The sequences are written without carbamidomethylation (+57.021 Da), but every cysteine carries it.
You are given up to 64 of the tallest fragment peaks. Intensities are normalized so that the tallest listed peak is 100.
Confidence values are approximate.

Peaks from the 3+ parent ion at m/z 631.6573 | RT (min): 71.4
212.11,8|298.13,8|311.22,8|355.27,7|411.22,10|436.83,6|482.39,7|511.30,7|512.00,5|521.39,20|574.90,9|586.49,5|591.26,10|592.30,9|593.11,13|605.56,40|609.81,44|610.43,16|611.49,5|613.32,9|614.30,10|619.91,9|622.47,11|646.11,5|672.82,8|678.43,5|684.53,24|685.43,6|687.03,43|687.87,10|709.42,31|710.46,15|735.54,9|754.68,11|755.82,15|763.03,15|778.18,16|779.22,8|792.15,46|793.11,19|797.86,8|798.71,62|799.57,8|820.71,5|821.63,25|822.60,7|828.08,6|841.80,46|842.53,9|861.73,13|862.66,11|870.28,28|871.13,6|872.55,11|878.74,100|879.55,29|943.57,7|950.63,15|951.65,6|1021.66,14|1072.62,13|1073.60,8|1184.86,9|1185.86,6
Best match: HCALQVYAEHYPIVGK(+8)
How sure: near certain, 99%
Also possible: none close
Mods: a heavy SILAC label on K16
Explained intensity: 68%
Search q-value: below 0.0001
Protein match: nitric oxide dioxygenase (NWMN_0175, A0A0H3K6G1)
Species: Staphylococcus aureus
Measured neutral mass: 1891.950 Da
Residues whose order the peaks leave open: G15-K16
What each peak is:
| m/z | ion |
|---|---|
| 212.11 | y2 |
| 298.13 | b2 |
| 311.22 | y3 |
| 355.27 | b6²⁺ |
| 436.83 | b7²⁺ |
| 482.39 | b4 |
| 511.30 | y9²⁺ |
| 521.39 | y5 |
| 593.11 | y10²⁺ |
| 605.56 | b10²⁺ |
| 610.43 | b5 |
| 611.49 | b5 13C |
| 684.53 | y6 |
| 685.43 | y6 13C |
| 687.03 | b11²⁺ |
| 709.42 | b6 |
| 710.46 | b6 13C |
| 735.54 | b12²⁺ |
| 763.03 | y13²⁺ |
| 792.15 | b13²⁺ |
| 798.71 | y14²⁺ |
| 821.63 | y7 |
| 822.60 | y7 13C |
| 841.80 | b14²⁺ |
| 870.28 | b15²⁺ or y15-NH3²⁺ |
| 872.55 | b7 |
| 878.74 | y15²⁺ |
| 943.57 | b8 |
| 950.63 | y8 |
| 951.65 | y8 13C |
| 1021.66 | y9 |
| 1072.62 | b9 |
| 1073.60 | b9 13C |
| 1184.86 | y10 |
| 1185.86 | y10 13C |

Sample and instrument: The sample was obtained from Staphylococcus aureus subsp. aureus str. Newman. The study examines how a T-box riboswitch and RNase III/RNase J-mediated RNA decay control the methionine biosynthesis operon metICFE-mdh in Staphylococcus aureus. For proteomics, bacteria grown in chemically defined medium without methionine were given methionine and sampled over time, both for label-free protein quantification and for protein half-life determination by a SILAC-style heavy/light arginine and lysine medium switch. Digest: trypsin. Note that fragmentation was by CID. Fragments were measured at unit resolution, so match them within 0.5 m/z.